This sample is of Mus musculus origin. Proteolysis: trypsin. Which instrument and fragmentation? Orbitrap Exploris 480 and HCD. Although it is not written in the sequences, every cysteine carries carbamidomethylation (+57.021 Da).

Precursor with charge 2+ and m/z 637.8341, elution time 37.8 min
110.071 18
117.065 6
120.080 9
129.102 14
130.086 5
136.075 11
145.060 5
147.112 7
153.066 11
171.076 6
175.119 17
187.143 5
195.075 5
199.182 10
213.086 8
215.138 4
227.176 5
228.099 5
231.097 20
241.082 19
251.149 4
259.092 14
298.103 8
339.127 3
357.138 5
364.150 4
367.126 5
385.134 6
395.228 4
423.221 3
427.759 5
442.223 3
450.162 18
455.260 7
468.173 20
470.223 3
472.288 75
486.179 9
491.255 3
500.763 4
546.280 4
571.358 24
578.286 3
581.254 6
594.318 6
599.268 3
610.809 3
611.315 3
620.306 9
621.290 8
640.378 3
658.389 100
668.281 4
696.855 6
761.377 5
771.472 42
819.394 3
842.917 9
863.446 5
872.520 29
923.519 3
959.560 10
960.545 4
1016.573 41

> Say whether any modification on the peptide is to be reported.
No, nothing to report.

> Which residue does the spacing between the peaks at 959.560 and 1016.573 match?
It works out to 57.013, which fits glycine (G) (residue mass 57.021).

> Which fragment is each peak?
175.119 (y_1+ +R); 472.288 (y_4+ +PTV); 571.358 (y_5+ +V); 658.389 (y_6+ +S); 771.472 (y_7+ +L); 872.520 (y_8+ +T); 959.560 (y_9+ +S); 1016.573 (y_10+ +G); 259.092 (b_2+ +EE); 455.260 (y_4-NH3+); 640.378 (y_6-H2O+); 427.759 (y_8-H2O++); 241.082 (b_2-H2O+); 298.103 (b_3-H2O+); 385.134 (b_4-H2O+); 486.179 (b_5-H2O+); 599.268 (b_6-H2O+); 231.097 (a_2+); 117.065 (GS-CO internal); 145.060 (GS internal); 187.143 (TL-CO internal); 215.138 (TL internal)

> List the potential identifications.
EEGSTLSVPTVR
Conf.: 99%
Other possibilities: none found